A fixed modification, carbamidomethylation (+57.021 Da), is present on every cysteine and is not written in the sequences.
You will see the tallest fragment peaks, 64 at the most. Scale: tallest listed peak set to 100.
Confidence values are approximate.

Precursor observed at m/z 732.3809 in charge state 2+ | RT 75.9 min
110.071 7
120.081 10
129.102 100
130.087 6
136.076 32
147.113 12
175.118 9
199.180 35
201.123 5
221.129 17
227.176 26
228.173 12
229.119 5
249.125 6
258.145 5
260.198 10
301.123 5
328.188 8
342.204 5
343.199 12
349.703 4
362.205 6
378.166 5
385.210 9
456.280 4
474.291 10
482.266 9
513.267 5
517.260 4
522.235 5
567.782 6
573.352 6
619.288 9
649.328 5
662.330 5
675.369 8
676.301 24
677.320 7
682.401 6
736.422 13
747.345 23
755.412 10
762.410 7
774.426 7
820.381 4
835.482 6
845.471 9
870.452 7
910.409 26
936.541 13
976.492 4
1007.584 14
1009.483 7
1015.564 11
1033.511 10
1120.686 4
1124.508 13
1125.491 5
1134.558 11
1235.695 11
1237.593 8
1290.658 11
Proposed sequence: LLLDVYAGPCSQK
Match probability: 0.99
Modifications: only the fixed ones
Calculated mass: 1462.7490 Da
Precursor error: -1.2 ppm
Cleavages seen: 9 of 12
Protein: Dipeptidyl peptidase 4 (DPP4, P27487)
Protein positions: 542-554
Neutral mass: 1462.747 Da
Order taken from the database: A7-G8, S11-Q12
Labelled peaks: y1-H2O = 129.102 | y1-NH3 = 130.087 | imm(Y) = 136.076 | y1 = 147.113 | a2 = 199.180 | b2 = 227.176 | y2-NH3 = 258.145 | internal-LDV = 328.188 | internal-LLD = 342.204 | y3 = 362.205 | internal-DVY = 378.166 | y4 = 522.235 | y5 = 619.288 | y7 = 747.345 | b8 = 845.471 | y8 = 910.409 | y9 = 1009.483 | y10 = 1124.508 | y11 = 1237.593

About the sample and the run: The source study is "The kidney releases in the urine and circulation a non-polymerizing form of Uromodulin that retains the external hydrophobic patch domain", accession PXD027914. Organism: Homo sapiens. Sample details: material: urine; method: Orbitrap Exploris 480, FAIMS 3 compensation voltages, 180 min gradient. The digestion used trypsin. For these spectra the fragmentation method was HCD.